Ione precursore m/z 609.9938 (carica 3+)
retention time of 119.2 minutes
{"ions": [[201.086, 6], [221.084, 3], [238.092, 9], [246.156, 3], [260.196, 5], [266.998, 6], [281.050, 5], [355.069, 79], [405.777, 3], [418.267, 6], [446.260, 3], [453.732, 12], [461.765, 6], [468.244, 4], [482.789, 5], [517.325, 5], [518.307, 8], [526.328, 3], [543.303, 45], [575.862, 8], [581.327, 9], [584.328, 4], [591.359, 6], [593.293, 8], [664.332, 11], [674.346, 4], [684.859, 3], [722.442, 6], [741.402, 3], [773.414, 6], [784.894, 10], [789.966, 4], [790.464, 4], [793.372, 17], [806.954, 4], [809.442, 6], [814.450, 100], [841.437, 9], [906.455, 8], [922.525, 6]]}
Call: AEPAVIDIILEAM[+15.9949]DALK
Match confidence: 0.99
Mods: oxidation on M13
Precursor error: -5.7 ppm
Bonds covered: 10 of 16
Residues the ladder does not order: A1-E2, P3-V5, D7-I8, D14-A15, L16-K17
Annotated peaks: 201.086 -> b2 | 260.196 -> y2 | 446.260 -> y4 | 453.732 -> y8++ | 468.244 -> b5 | 543.303 -> y15+++ | 581.327 -> b6 | 593.293 -> y5 | 664.332 -> y6 | 793.372 -> y7 | 809.442 -> b8 | 814.450 -> y15++ | 906.455 -> y8 | 922.525 -> b9

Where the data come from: Proteins were cut into peptides with trypsin. Acquired on LTQ Orbitrap Velos with CID.